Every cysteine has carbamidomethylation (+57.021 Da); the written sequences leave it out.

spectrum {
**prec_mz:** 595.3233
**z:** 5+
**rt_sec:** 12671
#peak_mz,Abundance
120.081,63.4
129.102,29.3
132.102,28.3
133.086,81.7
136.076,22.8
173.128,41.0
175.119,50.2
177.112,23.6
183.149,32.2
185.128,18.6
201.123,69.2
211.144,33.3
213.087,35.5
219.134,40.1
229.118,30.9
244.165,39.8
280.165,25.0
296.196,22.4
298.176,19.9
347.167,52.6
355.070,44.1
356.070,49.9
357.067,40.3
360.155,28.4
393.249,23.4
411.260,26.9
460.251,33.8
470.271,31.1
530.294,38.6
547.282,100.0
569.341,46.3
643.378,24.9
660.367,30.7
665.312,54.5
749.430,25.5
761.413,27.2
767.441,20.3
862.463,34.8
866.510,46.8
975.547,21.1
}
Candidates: {"KQNVVPTVLALGSDVDM[+15.9949]DVLTTLSLGDR": 0.90}
Mods: oxidation on M17
Formula: C127H218N34O45S
Backbone bonds with an ion: 12 of 27
Source protein: Collagen alpha-2(VI) chain (COL6A2, P12110)
Taxon: Homo sapiens
Order taken from the database: K1-V4, P6-T7, L9-V19, G26-D27
Peak assignments:
y1: 175.12
y3: 347.17
y4: 460.25
y5: 547.28
y6: 660.37
y7: 761.41
y8: 862.46
y9: 975.55
b4: 470.27
b5: 569.34
b7: 767.44
b8: 866.51
b2-H2O(2+): 120.08
b7-H2O: 749.43
VPT-H2O internal: 280.17
VVP internal: 296.20
VPT internal: 298.18
PTVL internal: 411.26

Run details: The sample originates from Homo sapiens. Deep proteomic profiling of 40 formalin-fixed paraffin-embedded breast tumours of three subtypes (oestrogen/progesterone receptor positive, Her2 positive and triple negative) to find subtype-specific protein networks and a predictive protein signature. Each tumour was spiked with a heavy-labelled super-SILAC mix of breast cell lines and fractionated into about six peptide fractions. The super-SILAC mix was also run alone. Sample details: material: breast tumour tissue (FFPE) spiked with super-SILAC mix. Proteins were subjected to digestion with trypsin. Fragmentation method: HCD.